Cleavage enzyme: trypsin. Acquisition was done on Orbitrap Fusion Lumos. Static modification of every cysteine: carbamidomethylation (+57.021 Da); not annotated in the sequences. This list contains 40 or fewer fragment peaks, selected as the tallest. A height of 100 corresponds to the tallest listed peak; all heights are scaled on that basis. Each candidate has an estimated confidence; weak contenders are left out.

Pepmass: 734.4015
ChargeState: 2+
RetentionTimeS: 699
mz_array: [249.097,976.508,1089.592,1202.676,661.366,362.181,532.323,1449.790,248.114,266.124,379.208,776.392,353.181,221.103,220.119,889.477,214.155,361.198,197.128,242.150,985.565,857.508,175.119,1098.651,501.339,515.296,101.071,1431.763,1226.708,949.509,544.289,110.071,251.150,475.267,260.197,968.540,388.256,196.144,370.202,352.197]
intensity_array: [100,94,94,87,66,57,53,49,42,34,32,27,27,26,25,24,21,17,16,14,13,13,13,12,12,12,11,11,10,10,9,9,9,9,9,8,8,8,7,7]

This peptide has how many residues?
Length: 12 residues.

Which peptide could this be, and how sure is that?
QHLLSIDEPLFR
How sure: 99%

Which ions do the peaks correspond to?
a1 101.071
imm. H 110.071
y1 175.119
b2-H2O 248.114
b2-NH3 249.097
int. HL 251.150
b2 266.124
b3-H2O 361.198
b3-NH3 362.181
b3 379.208
b4-NH3 475.267
y4-NH3 515.296
y4 532.323
y5 661.366
y6 776.392
y7 889.477
y8 976.508
y9 1089.592
y10 1202.676

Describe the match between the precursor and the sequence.
That is an error of +0.2 ppm, since the calculated m/z is 734.4014.

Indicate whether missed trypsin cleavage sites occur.
Count: 0.

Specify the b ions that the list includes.
b2 and b3.